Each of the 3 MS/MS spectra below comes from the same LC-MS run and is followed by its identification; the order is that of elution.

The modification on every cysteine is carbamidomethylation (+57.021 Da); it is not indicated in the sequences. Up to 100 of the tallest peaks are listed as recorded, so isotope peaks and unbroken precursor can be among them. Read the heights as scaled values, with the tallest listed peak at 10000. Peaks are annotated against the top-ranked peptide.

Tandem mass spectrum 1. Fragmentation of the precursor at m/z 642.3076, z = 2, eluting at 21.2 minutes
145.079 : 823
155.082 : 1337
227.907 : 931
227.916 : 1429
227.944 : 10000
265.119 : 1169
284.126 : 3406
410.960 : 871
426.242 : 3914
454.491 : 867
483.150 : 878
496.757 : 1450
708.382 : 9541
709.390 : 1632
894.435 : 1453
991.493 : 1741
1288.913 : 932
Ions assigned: 155.082 = int. PG | 265.119 = a2 | 284.126 = int. PGE | 426.242 = y4 | 708.382 = y7 | 709.390 = y7 isotope | 894.435 = y9 | 991.493 = y10
Peptide candidates:
  EYPGEPGQPPGR [0.90]

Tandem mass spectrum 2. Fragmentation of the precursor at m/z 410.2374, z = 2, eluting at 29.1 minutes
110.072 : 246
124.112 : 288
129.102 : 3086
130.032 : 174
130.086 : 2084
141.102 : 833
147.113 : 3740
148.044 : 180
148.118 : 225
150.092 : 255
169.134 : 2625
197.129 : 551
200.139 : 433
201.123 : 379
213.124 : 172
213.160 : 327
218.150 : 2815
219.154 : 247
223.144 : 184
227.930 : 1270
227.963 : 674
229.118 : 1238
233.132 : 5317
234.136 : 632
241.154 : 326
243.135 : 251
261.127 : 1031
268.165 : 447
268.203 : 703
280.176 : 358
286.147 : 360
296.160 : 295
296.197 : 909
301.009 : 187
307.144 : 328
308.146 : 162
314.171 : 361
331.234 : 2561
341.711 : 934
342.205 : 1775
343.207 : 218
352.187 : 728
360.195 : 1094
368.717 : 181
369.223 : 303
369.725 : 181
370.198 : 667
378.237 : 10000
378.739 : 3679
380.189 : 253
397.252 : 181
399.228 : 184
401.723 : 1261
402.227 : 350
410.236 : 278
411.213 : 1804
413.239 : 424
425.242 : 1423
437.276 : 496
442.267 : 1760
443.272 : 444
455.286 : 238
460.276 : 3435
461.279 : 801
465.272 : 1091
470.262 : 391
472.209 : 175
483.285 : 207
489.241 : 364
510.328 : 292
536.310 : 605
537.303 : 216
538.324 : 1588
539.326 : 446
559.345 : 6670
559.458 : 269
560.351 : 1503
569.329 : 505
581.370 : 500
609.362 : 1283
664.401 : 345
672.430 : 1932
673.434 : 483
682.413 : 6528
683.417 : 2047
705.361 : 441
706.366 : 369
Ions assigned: 129.102 = y1-18 | 130.086 = y1-17 | 147.113 = y1 | 148.118 = y1 isotope | 197.129 = b2-64 | 200.139 = y2-18 | 201.123 = y2-17 | 213.160 = int. LV | 218.150 = y2 | 219.154 = y2 isotope | 229.118 = int. VE | 233.132 = a2 | 234.136 = a2 isotope | 243.135 = int. EL | 261.127 = b2 | 280.176 = y5^2+ | 296.160 = int. ELA-18 | 296.197 = b3-64 | 314.171 = int. ELA | 331.234 = y3 | 342.205 = int. LVE | 343.207 = int. LVE isotope | 360.195 = b3 | 378.237 = precursor-64^2+ | 378.739 = precursor-64^2+ isotope | 401.723 = precursor-17^2+ | 402.227 = precursor-17^2+ isotope | 410.236 = precursor^2+ | 413.239 = int. VELA | 425.242 = b4-64 | 442.267 = y4-18 | 443.272 = y4-18 isotope | 455.286 = int. LVEL | 460.276 = y4 | 461.279 = y4 isotope | 489.241 = b4 | 538.324 = b5-64 | 539.326 = b5-64 isotope | 559.345 = y5 | 560.351 = y5 isotope | 609.362 = b6-64 | 672.430 = y6 | 673.434 = y6 isotope
Peptide candidates:
  M[+15.9949]LVELAK [0.99]

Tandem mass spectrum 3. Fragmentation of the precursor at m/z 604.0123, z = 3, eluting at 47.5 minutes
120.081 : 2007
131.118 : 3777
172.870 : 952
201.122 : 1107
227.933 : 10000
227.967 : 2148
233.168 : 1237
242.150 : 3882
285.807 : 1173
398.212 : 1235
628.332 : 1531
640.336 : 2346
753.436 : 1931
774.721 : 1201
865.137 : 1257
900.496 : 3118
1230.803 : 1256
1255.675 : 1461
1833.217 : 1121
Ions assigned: 120.081 = F immonium | 242.150 = b2 | 628.332 = y11^2+ | 640.336 = y5 | 753.436 = y6 | 900.496 = y7 | 1255.675 = y11
Peptide candidates:
  LQLSIGNALFIHDQLK [0.90]

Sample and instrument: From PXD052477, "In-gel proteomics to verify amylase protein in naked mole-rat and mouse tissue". Species in the dataset: Mus musculus and Heterocephalus glaber. Sample conditions: extract: in-gel tryptic digest. Proteins were proteolysed with trypsin. Spectra from Orbitrap Exploris 480, fragmentation method HCD.